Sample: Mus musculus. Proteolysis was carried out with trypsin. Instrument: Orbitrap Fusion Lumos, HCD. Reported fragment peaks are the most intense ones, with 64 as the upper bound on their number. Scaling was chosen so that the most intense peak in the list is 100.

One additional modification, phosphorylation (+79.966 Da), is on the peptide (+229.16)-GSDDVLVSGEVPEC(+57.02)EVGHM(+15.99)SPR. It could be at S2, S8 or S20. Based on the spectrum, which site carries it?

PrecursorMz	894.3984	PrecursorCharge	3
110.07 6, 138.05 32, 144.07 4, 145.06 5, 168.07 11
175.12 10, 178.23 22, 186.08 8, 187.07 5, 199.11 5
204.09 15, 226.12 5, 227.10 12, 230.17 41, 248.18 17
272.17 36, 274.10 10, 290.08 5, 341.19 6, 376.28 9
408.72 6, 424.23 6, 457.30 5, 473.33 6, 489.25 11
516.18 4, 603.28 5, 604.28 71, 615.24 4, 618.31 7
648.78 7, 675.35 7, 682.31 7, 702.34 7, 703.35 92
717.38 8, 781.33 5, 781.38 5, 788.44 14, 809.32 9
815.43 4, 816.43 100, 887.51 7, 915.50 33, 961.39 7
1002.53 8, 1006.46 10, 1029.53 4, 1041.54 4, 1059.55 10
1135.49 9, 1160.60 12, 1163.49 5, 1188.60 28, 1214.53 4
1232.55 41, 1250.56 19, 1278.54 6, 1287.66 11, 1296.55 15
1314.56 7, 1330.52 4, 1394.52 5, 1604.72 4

b(9) at 1059.55, b(10) at 1188.60 and b(11) at 1287.66 can be matched with the modification on S20, but not with it on S8. The evidence from b(4) at 604.28, b(5) at 703.35 and b(6) at 816.43 fits S20 and not S2. S20 is the site: (+229.16)-GSDDVLVSGEVPEC(+57.02)EVGHM(+15.99)S(+79.97)PR.

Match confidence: very high
Marked peaks:
110.07,imm(H)
145.06,internal-SG
175.12,y(1)
187.07,internal-GE
199.11,internal-PE-CO
227.10,internal-PE
230.17,whole tag
272.17,y(2)
274.10,internal-SGE
290.08,internal-EC(+57.02)
341.19,y(3)-H3PO4
489.25,b(3)
516.18,internal-PEC(+57.02)E
604.28,b(4)
615.24,internal-PEC(+57.02)EV
648.78,y(11)-H3PO4++
675.35,a(5)
682.31,y(6)-H3PO4
703.35,b(5)
781.38,y(7)-H3PO4
788.44,a(6)
816.43,b(6)
887.51,a(7)
915.50,b(7)
1002.53,b(8)
1041.54,b(9)-H2O
1059.55,b(9)
1160.60,a(10)
1188.60,b(10)
1287.66,b(11)
1296.55,y(11)-H3PO4
1330.52,y(11)-CH4SO
1394.52,y(11)